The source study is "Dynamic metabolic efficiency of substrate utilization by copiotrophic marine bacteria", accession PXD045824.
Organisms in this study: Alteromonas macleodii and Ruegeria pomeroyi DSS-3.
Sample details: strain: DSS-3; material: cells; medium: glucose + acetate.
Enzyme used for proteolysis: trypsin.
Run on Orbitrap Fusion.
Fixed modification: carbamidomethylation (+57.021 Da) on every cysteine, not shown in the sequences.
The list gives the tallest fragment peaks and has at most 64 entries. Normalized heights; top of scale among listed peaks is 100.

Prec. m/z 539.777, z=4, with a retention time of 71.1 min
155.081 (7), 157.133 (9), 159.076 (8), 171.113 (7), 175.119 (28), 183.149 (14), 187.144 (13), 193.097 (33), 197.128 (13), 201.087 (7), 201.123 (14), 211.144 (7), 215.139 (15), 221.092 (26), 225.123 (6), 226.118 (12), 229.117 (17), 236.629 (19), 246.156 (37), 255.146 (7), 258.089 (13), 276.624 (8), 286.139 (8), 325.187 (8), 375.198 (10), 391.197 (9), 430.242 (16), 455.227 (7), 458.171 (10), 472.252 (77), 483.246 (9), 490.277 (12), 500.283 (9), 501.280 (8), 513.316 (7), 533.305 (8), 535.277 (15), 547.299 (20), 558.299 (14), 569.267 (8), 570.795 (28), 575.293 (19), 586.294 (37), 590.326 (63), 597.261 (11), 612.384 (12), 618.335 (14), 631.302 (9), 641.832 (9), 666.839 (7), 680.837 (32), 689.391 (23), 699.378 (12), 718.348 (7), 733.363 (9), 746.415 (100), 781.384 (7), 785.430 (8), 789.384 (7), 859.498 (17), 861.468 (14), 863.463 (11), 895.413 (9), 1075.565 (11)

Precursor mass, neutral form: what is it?
2155.079 Da [(m/z − 1.00728) × 4].

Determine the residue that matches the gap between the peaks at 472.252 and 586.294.
The step is 114.042; asparagine (N) has residue mass 114.043 and matches it.

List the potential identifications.
KRVEVPCAEAYGPLNPEAR
Confidence: 0.99
Lower-ranked matches: none found

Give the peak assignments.
y1 = 175.119; y4^2 = 236.629; y2 = 246.156; int PLN = 325.187; y3 = 375.198; y4-17 = 455.227; int PCAE = 458.171; y4 = 472.252; b4 = 513.316; b9^2 = 535.277; y5-17 = 569.267; b10^2 = 570.795; y5 = 586.294; b5 = 612.384; b12^2 = 680.837; y6 = 699.378
Probably mixed in: GYIGVGSLGTR (2+, m/z 540.30): b2 = 221.092; b4 = 391.197; y5 = 533.305; y6 = 590.326; y7 = 689.391; y8 = 746.415; y9 = 859.498